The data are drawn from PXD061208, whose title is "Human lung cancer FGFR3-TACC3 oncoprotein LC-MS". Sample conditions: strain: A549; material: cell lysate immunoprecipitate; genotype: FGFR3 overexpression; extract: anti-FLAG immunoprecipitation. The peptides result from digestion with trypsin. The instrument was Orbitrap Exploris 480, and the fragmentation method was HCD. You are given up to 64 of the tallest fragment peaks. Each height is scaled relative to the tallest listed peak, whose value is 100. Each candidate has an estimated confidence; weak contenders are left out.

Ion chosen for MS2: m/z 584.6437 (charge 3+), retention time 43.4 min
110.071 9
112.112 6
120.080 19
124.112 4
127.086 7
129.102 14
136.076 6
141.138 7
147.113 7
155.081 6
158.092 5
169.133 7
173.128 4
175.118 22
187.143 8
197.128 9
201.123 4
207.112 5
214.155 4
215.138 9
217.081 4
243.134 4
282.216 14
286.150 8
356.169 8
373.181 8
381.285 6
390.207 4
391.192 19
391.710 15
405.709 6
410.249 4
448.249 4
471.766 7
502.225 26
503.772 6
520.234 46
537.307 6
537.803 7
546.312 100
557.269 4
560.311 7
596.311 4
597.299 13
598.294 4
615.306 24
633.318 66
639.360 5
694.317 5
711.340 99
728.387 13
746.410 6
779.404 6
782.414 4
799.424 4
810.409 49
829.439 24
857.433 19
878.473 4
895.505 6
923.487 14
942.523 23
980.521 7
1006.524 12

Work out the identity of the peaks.
ion	m/z
b7	711.340
y5	633.318
b8	810.409
y4	520.234
y4-H2O	502.225
y7	829.439
y5-H2O	615.306
y8	942.523
y1	175.118
y3	391.192
b9	923.487
y6-H2O	728.387
b10	1006.524
int. LE-CO	215.138
int. PV	197.128
y3-H2O	373.181
y2-H2O	286.150
b7 2+	356.169
a2	127.086
b11 2+	560.311
y8 2+	471.766
int. PV-CO	169.133
y6	746.410
b2	155.081
b10 2+	503.772
b8 2+	405.709
b7-NH3	694.317
y1-NH3	158.092
a8	782.414
int. ES	217.081
b6	596.311
b4	410.249
int. LE	243.134
y14 2+	799.424

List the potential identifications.
GPVREGDVLT(-18.01)LLESER
Probability correct: 85%

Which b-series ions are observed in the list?
b2, b4, b6, b7, b8, b9, b10 and b11.

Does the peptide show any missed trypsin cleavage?
1 found, after R4.

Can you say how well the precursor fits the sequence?
The deviation from the calculated m/z of 584.6477 is -6.9 ppm.

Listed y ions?
y1, y3, y4, y5, y6, y7, y8 and y14.